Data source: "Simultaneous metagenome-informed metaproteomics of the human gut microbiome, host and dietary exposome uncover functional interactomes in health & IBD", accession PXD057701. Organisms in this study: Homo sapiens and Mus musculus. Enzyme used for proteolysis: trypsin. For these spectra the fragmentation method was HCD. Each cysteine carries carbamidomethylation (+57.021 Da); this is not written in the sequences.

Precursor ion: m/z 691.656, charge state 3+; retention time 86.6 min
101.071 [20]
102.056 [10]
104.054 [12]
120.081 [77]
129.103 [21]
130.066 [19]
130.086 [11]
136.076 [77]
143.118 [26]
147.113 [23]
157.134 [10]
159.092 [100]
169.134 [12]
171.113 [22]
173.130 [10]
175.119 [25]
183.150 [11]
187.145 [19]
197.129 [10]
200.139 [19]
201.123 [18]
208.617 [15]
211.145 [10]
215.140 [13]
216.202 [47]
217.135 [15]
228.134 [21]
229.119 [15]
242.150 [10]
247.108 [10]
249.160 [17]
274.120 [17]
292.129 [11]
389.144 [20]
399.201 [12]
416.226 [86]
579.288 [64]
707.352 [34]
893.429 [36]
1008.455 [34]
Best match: QYNFDGLNLDWQYPGSR
Estimated confidence: highly likely
Alternative assignments: none in contention
Modifications: none | Formula: C94H129N25O29 | Monoisotopic mass: 2071.9388 Da | Share of listed intensity explained: 72% | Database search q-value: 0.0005 | Residues whose order the peaks leave open: Q1-Y2, N3-L9, P14-S16
Interpreted peaks: {"a1": 101.071, "imm(F)": 120.081, "imm(Y)": 136.076, "int. GL-CO": 143.118, "imm(W)": 159.092, "int. GL": 171.113, "y1": 175.119, "int. LN-CO": 200.139, "int. LD-CO": 201.123, "y4++": 208.617, "int. LN": 228.134, "int. LD": 229.119, "b2-H2O": 274.120, "b2": 292.129, "b3-NH3": 389.144, "y4-NH3": 399.201, "y4": 416.226, "y5": 579.288, "y6": 707.352, "y7": 893.429, "y8": 1008.455}